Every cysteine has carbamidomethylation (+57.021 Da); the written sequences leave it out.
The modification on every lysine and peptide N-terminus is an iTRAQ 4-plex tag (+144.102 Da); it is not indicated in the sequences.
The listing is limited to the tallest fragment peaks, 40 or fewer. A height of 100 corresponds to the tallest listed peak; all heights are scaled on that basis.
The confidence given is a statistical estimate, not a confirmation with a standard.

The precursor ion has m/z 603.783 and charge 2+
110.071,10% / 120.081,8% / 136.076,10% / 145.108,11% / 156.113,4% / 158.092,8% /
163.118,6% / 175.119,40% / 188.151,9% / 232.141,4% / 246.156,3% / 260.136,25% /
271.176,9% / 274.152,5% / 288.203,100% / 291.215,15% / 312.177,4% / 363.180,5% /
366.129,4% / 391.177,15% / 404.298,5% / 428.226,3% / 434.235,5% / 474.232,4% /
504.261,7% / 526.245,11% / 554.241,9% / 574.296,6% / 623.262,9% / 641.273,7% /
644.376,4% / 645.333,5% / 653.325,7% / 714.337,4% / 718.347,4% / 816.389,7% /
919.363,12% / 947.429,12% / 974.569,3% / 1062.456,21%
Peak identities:
  175.119 y1
  288.203 y2
  653.325 y5
  816.389 y6
  947.429 y7
  260.136 b1
  391.177 b2
  554.241 b3
  641.273 b4
  919.363 b6
  158.092 y1-NH3
  271.176 y2-NH3
  623.262 b4-H2O
  232.141 a1
  363.180 a2
  526.245 a3
  366.129 SYD internal
  136.076 imm. Y
  145.108 whole tag
Rank 1: DMYSYDIR
Assignment confidence: 0.99
Explained intensity: 70%
Bonds covered: 6 of 7
Protein: Sarcosine dehydrogenase, mitochondrial (Sardh, Q99LB7)
Position in protein: 437-444
Residues the ladder does not order: Y5-D6

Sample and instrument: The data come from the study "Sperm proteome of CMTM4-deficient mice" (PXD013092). The sample was taken from Mus musculus. Conditions of this sample: material: sperm; itraq mix: Cmtm4 knockout and wild type. Proteolysis was carried out with trypsin. MS instrument: Q Exactive.